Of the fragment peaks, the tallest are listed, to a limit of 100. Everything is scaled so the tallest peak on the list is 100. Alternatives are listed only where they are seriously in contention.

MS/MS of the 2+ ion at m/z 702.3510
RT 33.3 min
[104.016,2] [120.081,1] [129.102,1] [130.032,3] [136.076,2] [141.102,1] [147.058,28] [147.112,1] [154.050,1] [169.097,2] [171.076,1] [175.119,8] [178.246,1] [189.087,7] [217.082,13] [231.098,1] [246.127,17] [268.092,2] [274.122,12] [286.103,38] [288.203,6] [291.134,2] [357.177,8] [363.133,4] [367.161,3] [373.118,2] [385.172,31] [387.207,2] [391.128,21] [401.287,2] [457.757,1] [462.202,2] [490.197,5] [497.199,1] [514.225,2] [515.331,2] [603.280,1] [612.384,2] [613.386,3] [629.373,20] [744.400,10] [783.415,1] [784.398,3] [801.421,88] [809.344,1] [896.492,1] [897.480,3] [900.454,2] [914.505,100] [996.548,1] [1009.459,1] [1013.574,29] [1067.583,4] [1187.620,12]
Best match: SEC[Propionamide]VIGDNNIIR [90%]
Mods: propionamide on C3; Elemental formula: C57H98N18O21S; Calculated monoisotopic mass: 1402.6875 Da; Precursor mass error: -0.0 ppm; Intensity explained: 72%; Observed mass: 1402.687 Da
Fragment assignments: 175.119 -> y1; 189.087 -> a2; 217.082 -> b2; 246.127 -> internal-C[Propionamide]V-CO; 274.122 -> internal-C[Propionamide]V; 288.203 -> y2; 363.133 -> a3; 373.118 -> b3-H2O; 387.207 -> internal-C[Propionamide]VI; 391.128 -> b3; 401.287 -> y3; 457.757 -> y8 2+; 462.202 -> a4; 490.197 -> b4; 515.331 -> y4; 603.280 -> b5; 629.373 -> y5; 744.400 -> y6; 783.415 -> y7-H2O; 784.398 -> y7-NH3; 801.421 -> y7; 896.492 -> y8-H2O; 897.480 -> y8-NH3; 914.505 -> y8; 996.548 -> y9-NH3; 1013.574 -> y9; 1187.620 -> y10

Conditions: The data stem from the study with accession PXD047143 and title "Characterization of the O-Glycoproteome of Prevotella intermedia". Material from Prevotella intermedia ATCC 25611 = DSM 20706 was analysed. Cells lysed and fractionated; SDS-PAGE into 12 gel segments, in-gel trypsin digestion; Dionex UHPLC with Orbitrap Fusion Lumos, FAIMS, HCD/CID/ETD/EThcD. Recorded for this sample: strain: ATCC 25611. Digest: trypsin. MS/MS acquired on Orbitrap Fusion Lumos.